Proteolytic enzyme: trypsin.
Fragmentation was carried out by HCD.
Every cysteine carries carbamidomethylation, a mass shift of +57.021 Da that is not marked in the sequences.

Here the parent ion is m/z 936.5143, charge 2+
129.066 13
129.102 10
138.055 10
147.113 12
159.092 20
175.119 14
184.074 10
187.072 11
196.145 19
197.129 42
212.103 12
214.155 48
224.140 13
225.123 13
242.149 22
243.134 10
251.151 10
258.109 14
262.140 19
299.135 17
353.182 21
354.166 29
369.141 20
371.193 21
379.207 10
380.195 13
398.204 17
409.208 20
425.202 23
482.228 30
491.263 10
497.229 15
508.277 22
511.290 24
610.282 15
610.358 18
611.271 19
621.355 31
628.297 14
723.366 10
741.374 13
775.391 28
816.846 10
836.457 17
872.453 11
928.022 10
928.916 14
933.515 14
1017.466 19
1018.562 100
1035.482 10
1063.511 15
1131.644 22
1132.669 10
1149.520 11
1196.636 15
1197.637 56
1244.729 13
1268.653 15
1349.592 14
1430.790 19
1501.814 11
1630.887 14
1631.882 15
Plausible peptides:
- QIEAGELLPNSVIVFDK 0.99
PTMs: none
Elemental formula: C85H138N20O27
Backbone bonds with an ion: 11 of 16
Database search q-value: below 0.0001
Order not shown by the fragments: Q1-I2, G5-E6, P9-V12
Fragment matches: int AG (129.066); y1-H2O+ (129.102); y1+ (147.113); int GE (187.072); int PN (212.103); a2+ (214.155); b2-H2O+ (224.140); b2-NH3+ (225.123); b2+ (242.149); int IE (243.134); int EAG (258.109); y2+ (262.140); int PNS (299.135); b3-H2O+ (353.182); b3-NH3+ (354.166); b3+ (371.193); int PNSV (398.204); y3+ (409.208); b4-NH3+ (425.202); b5-NH3+ (482.228); y4+ (508.277); int PNSVI (511.290); b6-H2O+ (610.282); int PNSVIV (610.358); b6-NH3+ (611.271); y5+ (621.355); b6+ (628.297); b7-H2O+ (723.366); b7+ (741.374); b8-H2O+ (836.457); b9-H2O+ (933.515); y9+ (1018.562); y10+ (1131.644); y11+ (1244.729); y13+ (1430.790); y14+ (1501.814); y15+ (1630.887); y15+ isotope (1631.882)